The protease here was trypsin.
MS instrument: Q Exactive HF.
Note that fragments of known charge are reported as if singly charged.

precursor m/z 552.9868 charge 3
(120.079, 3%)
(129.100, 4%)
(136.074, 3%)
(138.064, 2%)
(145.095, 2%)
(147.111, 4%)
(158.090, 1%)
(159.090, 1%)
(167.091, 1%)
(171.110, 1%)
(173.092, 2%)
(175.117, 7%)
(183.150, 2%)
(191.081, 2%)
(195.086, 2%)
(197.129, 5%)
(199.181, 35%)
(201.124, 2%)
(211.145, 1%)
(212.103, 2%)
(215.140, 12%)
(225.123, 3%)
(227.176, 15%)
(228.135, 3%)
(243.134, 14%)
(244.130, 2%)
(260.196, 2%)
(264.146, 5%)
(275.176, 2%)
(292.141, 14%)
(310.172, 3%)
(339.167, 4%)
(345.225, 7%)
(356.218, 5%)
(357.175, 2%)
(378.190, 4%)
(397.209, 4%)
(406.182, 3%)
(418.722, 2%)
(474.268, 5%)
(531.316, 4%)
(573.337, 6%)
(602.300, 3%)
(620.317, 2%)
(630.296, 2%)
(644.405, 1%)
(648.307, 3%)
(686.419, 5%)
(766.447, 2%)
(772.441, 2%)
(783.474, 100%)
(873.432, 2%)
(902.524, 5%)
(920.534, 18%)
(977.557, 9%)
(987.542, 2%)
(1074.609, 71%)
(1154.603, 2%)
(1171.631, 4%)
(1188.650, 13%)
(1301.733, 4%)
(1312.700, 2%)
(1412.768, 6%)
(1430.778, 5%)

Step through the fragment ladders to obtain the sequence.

Neutral mass 1655.939 Da (precursor m/z 552.9868, 3+).

y ladder, starting at 19.018 for water plus a proton, read from the C-terminus:
y1 175.117: +156.099 = R
y3 345.225: +170.108 = a gap (could be A + V, or G + L/I, in either order)
y4 474.268: +129.043 = E
y5 573.337: +99.069 = V
y6 686.419: +113.082 = L/I
y7 783.474: +97.055 = P
y8 920.534: +137.060 = H
y9 977.557: +57.023 = G
y10 1074.609: +97.052 = P
y11 1188.650: +114.041 = N
y12 1301.733: +113.083 = L/I
y13 1430.778: +129.045 = E
Intact peptide (MH+) less the final y ion: 226.17 = a gap consistent with L/I + L/I

b series (read from the N-terminus; start 1.007, a proton):
b2 227.176: +226.169 = a gap consistent with L/I + L/I
b3 356.218: +129.042 = E

Sequence with mass gaps: <gap 226.169>ELNPGHPLVE<gap 170.108>R. Mass does not tell L from I, so L stands for either.

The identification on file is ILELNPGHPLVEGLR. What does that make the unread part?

- IL: calculated 226.168, observed 226.169
- GL: calculated 170.106, observed 170.108
Total: 1655.936 Da calculated, 1655.939 Da from the precursor.

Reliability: 99%
Peak identities:
  783.47 y7
  1074.61 y10
  199.18 a2
  920.53 y8
  227.18 b2
  243.13 int(LE)
  292.14 int(PGH)
  1188.65 y11
  215.14 int(LE-CO)
  977.56 y9
  175.12 y1
  345.23 y3
  1412.77 y13-H2O
  573.34 y5
  356.22 b3
  686.42 y6
  1430.78 y13
  902.52 y8-H2O
  474.27 y4
  1301.73 y12
  339.17 int(ELN-H2O)
  1171.63 y11-NH3
  225.12 int(LE-H2O)
  228.14 int(LN)
  406.18 int(NPGH)
  772.44 y14++
  357.18 int(ELN)
  212.10 int(NP)
  766.45 y7-NH3
  183.15 int(PL-CO)
  211.15 int(PL)
  158.09 y1-NH3